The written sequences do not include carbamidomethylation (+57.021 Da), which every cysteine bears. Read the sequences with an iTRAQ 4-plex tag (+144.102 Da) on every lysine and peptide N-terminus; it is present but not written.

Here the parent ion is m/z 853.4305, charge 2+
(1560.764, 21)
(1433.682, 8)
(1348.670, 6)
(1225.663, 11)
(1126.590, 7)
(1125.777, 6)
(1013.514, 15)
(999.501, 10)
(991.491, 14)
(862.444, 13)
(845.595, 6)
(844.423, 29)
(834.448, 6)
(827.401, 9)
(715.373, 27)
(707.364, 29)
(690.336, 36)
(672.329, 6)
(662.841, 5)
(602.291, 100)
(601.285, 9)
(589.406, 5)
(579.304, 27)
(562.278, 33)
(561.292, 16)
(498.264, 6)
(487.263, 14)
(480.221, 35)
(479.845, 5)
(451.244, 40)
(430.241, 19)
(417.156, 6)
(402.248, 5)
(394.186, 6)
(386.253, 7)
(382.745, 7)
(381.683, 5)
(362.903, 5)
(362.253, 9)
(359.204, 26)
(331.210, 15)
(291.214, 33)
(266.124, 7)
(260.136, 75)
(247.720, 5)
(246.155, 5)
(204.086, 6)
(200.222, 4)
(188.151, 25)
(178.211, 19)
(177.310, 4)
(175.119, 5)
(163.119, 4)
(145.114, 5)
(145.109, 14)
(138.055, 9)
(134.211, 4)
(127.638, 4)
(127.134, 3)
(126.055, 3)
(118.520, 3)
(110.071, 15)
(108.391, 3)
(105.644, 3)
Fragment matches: 291.214 = y1 +K | 451.244 = y2 +C | 579.304 = y3 +Q | 707.364 = y4 +Q | 844.423 = y5 +H | 991.491 = y6 +F | 260.136 = b1 +D | 359.204 = b2 +V | 430.241 = b3 +A | 487.263 = b4 +G | 602.291 = b5 +D | 715.373 = b6 +I | 862.444 = b7 +F | 999.501 = b8 +H | 561.292 = y3-H2O | 562.278 = y3-NH3 | 690.336 = y4-NH3 | 827.401 = y5-NH3 | 331.210 = a2 | 402.248 = a3 | 834.448 = a7 | 266.124 = int HQ | 394.186 = int HQQ | 417.156 = int QQC | 110.071 = imm. H | 145.109 = cleaved tag
Top candidate: DVAGDIFHQQCK [firm]
Modifications: only the fixed ones | Elemental formula: C68[13C]6H116N20[15N]2O22S | Precursor mass error: -1.9 ppm | Backbone bonds with an ion: 11 of 11 | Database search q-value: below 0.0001 | From protein: Glucose-6-phosphate 1-dehydrogenase X (G6pdx, Q00612) | Position in protein: 375-386 | Residues the ladder does not order: none

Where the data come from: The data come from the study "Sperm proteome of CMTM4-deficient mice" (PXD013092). Sample species: Mus musculus. The sample: material: sperm; itraq mix: Cmtm4 knockout and wild type. Proteins were subjected to digestion with trypsin. The instrument was Q Exactive.